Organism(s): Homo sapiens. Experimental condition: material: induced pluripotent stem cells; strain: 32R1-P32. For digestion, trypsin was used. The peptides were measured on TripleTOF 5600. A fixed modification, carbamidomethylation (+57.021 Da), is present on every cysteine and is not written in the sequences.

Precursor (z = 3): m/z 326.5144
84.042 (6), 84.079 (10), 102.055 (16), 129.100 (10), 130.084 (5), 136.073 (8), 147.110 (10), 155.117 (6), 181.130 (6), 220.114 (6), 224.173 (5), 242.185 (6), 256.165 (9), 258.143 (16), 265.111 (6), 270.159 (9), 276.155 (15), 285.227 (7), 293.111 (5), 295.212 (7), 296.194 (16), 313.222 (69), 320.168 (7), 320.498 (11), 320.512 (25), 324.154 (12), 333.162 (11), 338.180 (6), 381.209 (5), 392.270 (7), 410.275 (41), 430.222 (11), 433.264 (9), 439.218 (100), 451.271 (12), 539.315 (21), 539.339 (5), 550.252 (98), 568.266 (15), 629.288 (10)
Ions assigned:
- 147.110: y1
- 276.155: y2
- 439.218: y3
- 220.114: y3++
- 568.266: y4
- 333.162: y5++
- 242.185: b2
- 313.222: b3
- 410.275: b4
- 539.315: b5
- 270.159: b5++
- 130.084: y1-NH3
- 258.143: y2-H2O
- 550.252: y4-H2O
- 324.154: y5-H2O++
- 224.173: b2-H2O
- 295.212: b3-H2O
- 296.194: b3-NH3
- 392.270: b4-H2O
- 285.227: a3
- 320.512: parent-H2O+++
- 293.111: int EY
- 84.079: imm(K-NH3)
- 102.055: imm(E)
- 136.073: imm(Y)
Best hit: KLAPEYEK (confidence 99%)
Mods: none | Calculated monoisotopic mass: 976.5229 Da | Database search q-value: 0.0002 | Residues whose order the peaks leave open: K1-L2